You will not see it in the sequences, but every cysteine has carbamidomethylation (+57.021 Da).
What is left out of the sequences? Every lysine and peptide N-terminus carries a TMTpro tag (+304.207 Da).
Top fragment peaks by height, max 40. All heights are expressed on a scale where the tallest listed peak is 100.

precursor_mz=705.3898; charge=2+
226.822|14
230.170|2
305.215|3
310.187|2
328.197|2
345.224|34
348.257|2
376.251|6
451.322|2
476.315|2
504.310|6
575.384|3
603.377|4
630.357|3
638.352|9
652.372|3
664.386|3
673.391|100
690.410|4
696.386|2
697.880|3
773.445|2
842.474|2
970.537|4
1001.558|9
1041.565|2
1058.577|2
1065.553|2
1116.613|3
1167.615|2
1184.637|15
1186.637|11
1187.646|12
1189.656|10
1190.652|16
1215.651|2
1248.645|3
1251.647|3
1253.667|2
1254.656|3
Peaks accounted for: 345.224 y3 +GIR | 376.251 b1 +A | 504.310 b2 +Q | 603.377 b3 +V | 690.410 b4 +S | 1065.553 b7 +M(+15.99)LD | 328.197 y3-NH3 | 842.474 y8-CH4SO | 970.537 y9-CH4SO | 773.445 b5-CH4SO | 1001.558 b7-CH4SO | 1058.577 b8-CH4SO | 348.257 a1 | 476.315 a2 | 575.384 a3 | 673.391 parent-CH4SO(2+) | 696.386 parent-H2O(2+) | 305.215 cleaved tag
Candidate peptides:
1) AQVSM(+15.99)LDGIR (confident)
Mods: oxidation on M5; Precursor error: -1.3 ppm; Intensity explained: 60%; Cleavages seen: 5 of 9; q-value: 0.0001; Protein's organism: Bdellovibrio bacteriovorus; Observed mass: 1408.765 Da

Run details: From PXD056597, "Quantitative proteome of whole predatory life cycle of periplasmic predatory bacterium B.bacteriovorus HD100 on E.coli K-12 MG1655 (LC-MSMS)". Derived from Bdellovibrio bacteriovorus HD100. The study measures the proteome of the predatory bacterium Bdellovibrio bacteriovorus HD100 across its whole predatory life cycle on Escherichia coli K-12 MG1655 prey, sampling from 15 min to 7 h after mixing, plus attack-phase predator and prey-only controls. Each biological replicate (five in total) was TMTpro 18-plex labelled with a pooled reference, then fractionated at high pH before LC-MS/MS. The sample: strain: HD100 and K-12 MG1655; material: cell pellet; genotype: wild type; medium: Ca/HEPES buffer. Enzyme used for proteolysis: trypsin. Tandem mass spectra were obtained on Orbitrap Fusion Lumos.